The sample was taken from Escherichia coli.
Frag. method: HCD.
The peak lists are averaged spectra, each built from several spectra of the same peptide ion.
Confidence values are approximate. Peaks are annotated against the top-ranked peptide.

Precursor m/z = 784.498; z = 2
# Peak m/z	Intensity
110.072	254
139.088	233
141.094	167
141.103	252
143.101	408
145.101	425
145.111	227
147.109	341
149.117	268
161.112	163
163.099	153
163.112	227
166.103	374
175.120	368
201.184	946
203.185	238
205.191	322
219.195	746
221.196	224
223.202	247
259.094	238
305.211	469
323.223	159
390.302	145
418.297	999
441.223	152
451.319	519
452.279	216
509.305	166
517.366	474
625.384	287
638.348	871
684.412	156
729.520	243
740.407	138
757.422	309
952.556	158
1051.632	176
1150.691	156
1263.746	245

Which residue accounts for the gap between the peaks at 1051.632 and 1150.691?
That is a gap of 99.059, so it matches valine (V) (residue mass 99.068).

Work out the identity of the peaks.
451.319 is y1 +K(itraq8); 625.384 is y3 +SS; 740.407 is y4 +D; 952.556 is y6 +LV; 1051.632 is y7 +V; 1150.691 is y8 +V; 418.297 is b1 +(itraq8)-L; 517.366 is b2 +V; 729.520 is b4 +VL; 390.302 is a1; 305.211 is cleaved tag

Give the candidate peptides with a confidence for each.
* (itraq8)-LVVLVDSSK(itraq8) [99%]

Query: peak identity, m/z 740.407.
Peak m/z 740.407 -> y4: the last 4 residues (DSSK), charge 1+.

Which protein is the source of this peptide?
HTH-type transcriptional regulator UlaR (ulaR, P0A9W0), residues 201 to 209.

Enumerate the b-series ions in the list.
b1, b2 and b4.